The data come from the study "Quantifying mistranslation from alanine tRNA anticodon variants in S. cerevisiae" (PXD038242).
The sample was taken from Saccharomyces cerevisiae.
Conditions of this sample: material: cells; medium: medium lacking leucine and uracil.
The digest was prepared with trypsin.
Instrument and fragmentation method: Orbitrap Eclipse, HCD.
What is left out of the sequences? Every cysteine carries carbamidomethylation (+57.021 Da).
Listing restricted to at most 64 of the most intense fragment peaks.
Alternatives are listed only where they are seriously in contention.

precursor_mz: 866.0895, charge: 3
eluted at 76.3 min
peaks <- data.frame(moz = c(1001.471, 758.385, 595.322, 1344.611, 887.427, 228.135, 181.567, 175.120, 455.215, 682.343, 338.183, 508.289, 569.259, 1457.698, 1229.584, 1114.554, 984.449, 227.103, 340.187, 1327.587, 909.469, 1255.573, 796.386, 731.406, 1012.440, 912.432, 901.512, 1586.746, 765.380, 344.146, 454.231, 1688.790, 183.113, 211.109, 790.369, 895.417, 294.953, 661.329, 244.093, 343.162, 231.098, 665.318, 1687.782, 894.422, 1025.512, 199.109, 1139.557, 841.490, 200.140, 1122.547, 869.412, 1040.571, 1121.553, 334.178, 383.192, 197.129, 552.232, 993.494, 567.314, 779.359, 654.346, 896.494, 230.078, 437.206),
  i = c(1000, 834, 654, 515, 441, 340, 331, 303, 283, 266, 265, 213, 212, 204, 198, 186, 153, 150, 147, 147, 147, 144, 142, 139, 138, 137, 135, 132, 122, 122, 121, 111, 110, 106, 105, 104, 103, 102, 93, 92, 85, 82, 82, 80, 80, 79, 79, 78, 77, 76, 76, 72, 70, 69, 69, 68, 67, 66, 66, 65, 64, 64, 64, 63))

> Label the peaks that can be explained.
175.120 = y1 +R | 338.183 = y2 +Y | 508.289 = y3 +K[Acetyl] | 595.322 = y4 +S | 758.385 = y5 +Y | 887.427 = y6 +E | 1001.471 = y7 +N | 1114.554 = y8 +L | 1229.584 = y9 +D | 1344.611 = y10 +D | 1457.698 = y11 +I | 1586.746 = y12 +E | 1687.782 = y13 +T | 228.135 = b2 +IN | 454.231 = b4 +PE | 567.314 = b5 +L | 682.343 = b6 +D | 796.386 = b7 +N | 909.469 = b8 +L | 1139.557 = b10 +TE | 869.412 = y6-H2O | 984.449 = y7-NH3 | 1327.587 = y10-NH3 | 211.109 = b2-NH3 | 437.206 = b4-NH3 | 665.318 = b6-NH3 | 779.359 = b7-NH3 | 993.494 = b9-NH3 | 1121.553 = b10-H2O | 200.140 = a2 | 654.346 = a6 | 199.109 = internal PE-CO | 227.103 = internal PE | 230.078 = internal DN | 231.098 = internal TE | 244.093 = internal NE | 334.178 = internal K[Acetyl]Y | 340.187 = internal PEL | 343.162 = internal LDN | 344.146 = internal IDD | 455.215 = internal PELD | 569.259 = internal PELDN | 1122.547 = b10-H2O iso1 | 1688.790 = y13 iso1

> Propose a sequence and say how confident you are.
INPELDNLTEIDDLNEYSK[Acetyl]YR
Estimated probability: 99%